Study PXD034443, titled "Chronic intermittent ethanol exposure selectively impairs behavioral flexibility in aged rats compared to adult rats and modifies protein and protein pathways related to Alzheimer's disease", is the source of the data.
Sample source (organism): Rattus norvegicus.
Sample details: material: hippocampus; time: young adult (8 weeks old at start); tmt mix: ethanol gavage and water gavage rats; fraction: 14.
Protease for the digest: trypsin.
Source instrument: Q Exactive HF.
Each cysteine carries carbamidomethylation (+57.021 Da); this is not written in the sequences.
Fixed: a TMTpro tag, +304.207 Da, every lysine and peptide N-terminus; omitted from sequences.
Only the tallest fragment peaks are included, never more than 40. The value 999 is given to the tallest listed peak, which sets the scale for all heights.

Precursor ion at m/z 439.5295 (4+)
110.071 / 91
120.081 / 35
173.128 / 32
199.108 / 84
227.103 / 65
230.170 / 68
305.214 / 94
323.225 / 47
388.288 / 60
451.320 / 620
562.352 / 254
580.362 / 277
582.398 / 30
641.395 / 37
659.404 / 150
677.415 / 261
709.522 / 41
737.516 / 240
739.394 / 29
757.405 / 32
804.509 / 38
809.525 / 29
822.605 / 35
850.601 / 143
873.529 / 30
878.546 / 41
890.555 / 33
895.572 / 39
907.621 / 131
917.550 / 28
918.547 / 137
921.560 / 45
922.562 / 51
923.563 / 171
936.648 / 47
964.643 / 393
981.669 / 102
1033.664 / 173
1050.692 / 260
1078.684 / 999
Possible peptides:
  KLGGNPEK	99%
Monoisotopic mass: 1754.0872 Da; Intensity explained: 75%; Bonds covered: 7 of 7; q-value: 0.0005; From protein: Cytoplasmic aconitate hydratase (Aco1, Q63270); Position in protein: 106-113; Species: Rattus norvegicus; Order not fixed by the main ion series: none
Annotated peaks: 199.108 internal PE-CO, 227.103 internal PE, 305.214 whole tag, 451.320 y1, 562.352 y2-H2O, 580.362 y2, 659.404 y3-H2O, 677.415 y3, 709.522 a1, 737.516 b1, 822.605 a2, 850.601 b2, 907.621 b3, 936.648 a4, 964.643 b4, 1050.692 a5, 1078.684 b5